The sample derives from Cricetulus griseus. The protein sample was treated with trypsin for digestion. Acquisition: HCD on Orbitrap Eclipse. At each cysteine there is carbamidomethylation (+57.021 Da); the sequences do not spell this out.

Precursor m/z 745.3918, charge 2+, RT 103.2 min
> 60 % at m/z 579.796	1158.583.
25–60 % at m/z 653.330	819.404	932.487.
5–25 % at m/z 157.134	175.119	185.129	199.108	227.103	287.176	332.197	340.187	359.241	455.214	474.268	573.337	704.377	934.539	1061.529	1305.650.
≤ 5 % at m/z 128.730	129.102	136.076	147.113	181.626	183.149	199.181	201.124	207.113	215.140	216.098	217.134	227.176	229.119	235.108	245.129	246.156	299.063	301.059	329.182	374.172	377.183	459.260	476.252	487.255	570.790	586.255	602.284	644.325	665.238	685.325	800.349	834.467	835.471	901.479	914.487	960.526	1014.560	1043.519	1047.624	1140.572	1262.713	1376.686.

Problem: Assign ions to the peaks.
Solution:
mz,ion
579.796,y10++
1158.583,y10+
653.330,y11++
932.487,y8+
819.404,y7+
1061.529,y9+
185.129,b2+
227.103,internal PE
704.377,y6+
359.241,y3+
157.134,a2+
474.268,y4+
573.337,y5+
340.187,internal PEL
199.108,internal PE-CO
455.214,internal PELD
175.119,y1+
1305.650,y11+
332.197,b3+
374.172,internal FPE
245.129,internal FP
217.134,internal FP-CO
570.790,y10-H2O++
1376.686,y12+
246.156,y2+
1043.519,y9-H2O+
487.255,internal FPEL
586.255,internal PELDM
201.124,internal LD-CO
685.325,internal PELDMV
1140.572,y10-H2O+
644.325,y11-H2O++
229.119,internal LD

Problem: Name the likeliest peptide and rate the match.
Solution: LAFPELDMVDLAR
Assignment confidence: almost certain, 99%

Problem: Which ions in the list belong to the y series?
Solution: y1, y2, y3, y4, y5, y6, y7, y8, y9, y10, y11 and y12.